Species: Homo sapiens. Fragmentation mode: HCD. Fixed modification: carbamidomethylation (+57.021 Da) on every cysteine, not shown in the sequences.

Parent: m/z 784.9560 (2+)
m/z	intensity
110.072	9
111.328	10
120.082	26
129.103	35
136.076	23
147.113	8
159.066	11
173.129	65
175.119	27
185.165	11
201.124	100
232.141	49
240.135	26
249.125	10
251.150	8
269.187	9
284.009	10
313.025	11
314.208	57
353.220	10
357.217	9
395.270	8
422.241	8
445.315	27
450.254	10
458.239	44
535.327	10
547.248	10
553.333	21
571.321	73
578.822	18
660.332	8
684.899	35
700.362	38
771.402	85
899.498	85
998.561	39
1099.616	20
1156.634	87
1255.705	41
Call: TVIVGTVKAELPEGR
Match confidence: almost certain
Molecular formula: C69H121N19O22
Theoretical neutral mass: 1567.8934 Da
Matched intensity: 77%
Protein: Tumor necrosis factor receptor superfamily member 8 (TNFRSF8, P28908)
Measured neutral mass: 1567.897 Da
Order taken from the database: T1-V2, P12-E13
Annotation: {"a2+": 173.129, "y1+": 175.119, "b2+": 201.124, "y2+": 232.141, "b3+": 314.208, "VGTV internal": 357.217, "b4-H2O+": 395.270, "y8++": 450.254, "y4+": 458.239, "b6-H2O+": 553.333, "y5+": 571.321, "y11++": 578.822, "y13++": 684.899, "y6+": 700.362, "y7+": 771.402, "y8+": 899.498, "y9+": 998.561, "y10+": 1099.616, "y11+": 1156.634, "y12+": 1255.705}